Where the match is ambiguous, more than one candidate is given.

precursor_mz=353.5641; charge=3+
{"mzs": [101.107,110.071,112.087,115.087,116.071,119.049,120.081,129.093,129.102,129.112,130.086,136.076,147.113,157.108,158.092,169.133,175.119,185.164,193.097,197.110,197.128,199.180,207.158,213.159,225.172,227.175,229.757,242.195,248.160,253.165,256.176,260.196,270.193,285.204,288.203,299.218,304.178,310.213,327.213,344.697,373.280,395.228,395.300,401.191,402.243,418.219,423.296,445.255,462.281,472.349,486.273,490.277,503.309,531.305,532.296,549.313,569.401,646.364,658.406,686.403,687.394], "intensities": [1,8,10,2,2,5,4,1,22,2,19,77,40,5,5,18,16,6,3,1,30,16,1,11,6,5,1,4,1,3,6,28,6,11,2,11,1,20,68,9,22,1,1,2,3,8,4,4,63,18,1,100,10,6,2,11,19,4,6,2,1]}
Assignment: RIGYPVIIK
Estimated confidence: 99%
Modified residues: none
Chemical formula: C51H87N13O11
Calculated monoisotopic mass: 1057.6648 Da
Mass error: +5.3 ppm
Intensity explained: 83%
Bonds covered: 7 of 8
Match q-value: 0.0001
Taxon: Vibrio cholerae
Precursor neutral mass: 1057.670 Da
Order taken from the database: R1-I2
Matched peaks: 101.107 K immonium; 112.087 R-NH3 immonium; 129.102 y1-H2O; 129.112 a1; 130.086 y1-NH3; 136.076 Y immonium; 147.113 y1; 169.133 internal-PV-CO; 185.164 internal-VI-CO; 197.128 internal-PV; 199.180 internal-II-CO; 213.159 internal-VI; 227.175 internal-II; 242.195 a2; 253.165 b2-NH3; 260.196 y2; 270.193 b2; 285.204 y5++; 299.218 a3; 310.213 internal-PVI; 327.213 b3; 373.280 y3; 423.296 internal-PVII; 462.281 a4; 472.349 y4; 490.277 b4; 569.401 y5; 658.406 a6; 686.403 b6

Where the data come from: The sample derives from Vibrio cholerae O1 biovar El Tor str. N16961. Conditions of this sample: material: cell lysate immunoprecipitate; genotype: wild type with empty vector control; treatment: anti-FLAG pull-down; medium: LB; time: mid-log phase. Protein cleavage by trypsin. Acquisition: HCD on Q Exactive Plus.